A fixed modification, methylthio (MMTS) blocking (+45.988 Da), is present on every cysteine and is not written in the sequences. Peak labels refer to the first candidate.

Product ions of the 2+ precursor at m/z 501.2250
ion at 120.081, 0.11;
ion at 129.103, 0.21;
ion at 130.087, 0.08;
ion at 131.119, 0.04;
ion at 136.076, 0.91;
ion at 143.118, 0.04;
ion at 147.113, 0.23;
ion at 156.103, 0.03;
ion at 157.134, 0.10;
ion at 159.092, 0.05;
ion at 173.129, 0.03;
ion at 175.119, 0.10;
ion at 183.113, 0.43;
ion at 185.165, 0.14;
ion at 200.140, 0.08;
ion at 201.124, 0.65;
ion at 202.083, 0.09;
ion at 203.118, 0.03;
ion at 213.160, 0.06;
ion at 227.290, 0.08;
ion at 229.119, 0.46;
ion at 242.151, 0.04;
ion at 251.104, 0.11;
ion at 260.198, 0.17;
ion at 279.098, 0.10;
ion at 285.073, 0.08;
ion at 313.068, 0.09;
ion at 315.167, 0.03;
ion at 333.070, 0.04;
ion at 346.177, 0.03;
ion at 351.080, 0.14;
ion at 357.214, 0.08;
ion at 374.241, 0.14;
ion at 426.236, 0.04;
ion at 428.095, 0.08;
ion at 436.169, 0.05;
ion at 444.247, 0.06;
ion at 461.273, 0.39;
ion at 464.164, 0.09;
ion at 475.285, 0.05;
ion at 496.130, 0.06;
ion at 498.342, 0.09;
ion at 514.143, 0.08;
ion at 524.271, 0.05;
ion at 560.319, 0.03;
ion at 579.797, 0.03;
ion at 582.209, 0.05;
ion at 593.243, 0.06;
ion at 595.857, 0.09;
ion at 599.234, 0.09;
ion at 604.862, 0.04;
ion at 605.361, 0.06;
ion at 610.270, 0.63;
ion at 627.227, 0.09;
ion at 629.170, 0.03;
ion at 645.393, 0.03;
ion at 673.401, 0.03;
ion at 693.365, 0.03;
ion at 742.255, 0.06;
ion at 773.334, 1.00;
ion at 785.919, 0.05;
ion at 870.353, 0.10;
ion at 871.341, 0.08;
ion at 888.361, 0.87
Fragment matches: 147.113 y1 +K; 260.198 y2 +L; 374.241 y3 +N; 461.273 y4 +S; 610.270 y5 +C; 773.334 y6 +Y; 888.361 y7 +D; 229.119 b2 +LD; 742.255 b6; 129.103 y1-H2O; 130.087 y1-NH3; 357.214 y3-NH3; 444.247 y4-NH3; 593.243 y5-NH3; 870.353 y7-H2O; 871.341 y7-NH3; 436.169 y7-NH3^2; 201.124 a2; 202.083 int SN; 251.104 int DY-CO; 279.098 int DY; 285.073 int YC-CO; 313.068 int YC; 315.167 int SNL; 333.070 int CSN-H2O; 351.080 int CSN; 428.095 int DYC; 464.164 int CSNL; 514.143 int YCSN; 136.076 imm(Y)
What it could be:
#1 LDYCSNLK: 0.99
Mods: only the fixed ones
Molecular formula: C42H68N10O14S2
Matched intensity: 75%
Observed mass: 1000.435 Da

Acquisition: Biological source: Arabidopsis thaliana. Conditions of this sample: strain: Col-0; material: seedlings, 7-day-old; extract: streptavidin pull-down of biotinylated proteins, on-bead trypsin digest. Proteins were cut into peptides with trypsin. Instrument: Orbitrap Exploris 480, HCD.